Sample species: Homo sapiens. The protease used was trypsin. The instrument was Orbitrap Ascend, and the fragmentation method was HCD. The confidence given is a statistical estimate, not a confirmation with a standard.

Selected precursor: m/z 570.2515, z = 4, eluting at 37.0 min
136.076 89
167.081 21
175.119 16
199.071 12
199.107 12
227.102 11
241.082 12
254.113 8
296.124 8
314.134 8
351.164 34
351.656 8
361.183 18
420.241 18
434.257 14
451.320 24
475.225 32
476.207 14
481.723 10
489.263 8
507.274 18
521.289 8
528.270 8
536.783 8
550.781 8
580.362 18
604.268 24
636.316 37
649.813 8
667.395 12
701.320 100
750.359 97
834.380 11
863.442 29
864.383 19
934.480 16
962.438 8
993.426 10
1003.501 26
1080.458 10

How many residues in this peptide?
A total of 17 residues.

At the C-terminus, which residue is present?
Arginine [R].

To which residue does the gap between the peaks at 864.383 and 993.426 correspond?
The observed gap, 129.043, agrees with the residue mass of glutamate (E), 129.043.

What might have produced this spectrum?
[TMTpro]-DSENLAS[Phospho]PSEYPENGER
Est. probability: 0.98
Other candidates: nothing close

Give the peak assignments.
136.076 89 immonium Y
167.081 21 n/a
175.119 16 y1
199.071 12 n/a
199.107 12 internal PE-CO
227.102 11 internal PE
241.082 12 n/a
254.113 8 n/a
296.124 8 internal PSE-H2O
314.134 8 internal PSE
351.164 34 y6 2+
351.656 8 n/a
361.183 18 y3
420.241 18 b1
434.257 14 n/a
451.320 24 n/a
475.225 32 y4
476.207 14 n/a
481.723 10 n/a
489.263 8 b2-H2O
507.274 18 b2
521.289 8 n/a
528.270 8 n/a
536.783 8 n/a
550.781 8 n/a
580.362 18 n/a
604.268 24 y5
636.316 37 b3
649.813 8 n/a
667.395 12 n/a
701.320 100 y6
750.359 97 b4
834.380 11 n/a
863.442 29 b5
864.383 19 y7
934.480 16 b6
962.438 8 n/a
993.426 10 y8
1003.501 26 b7-H3PO4
1080.458 10 y9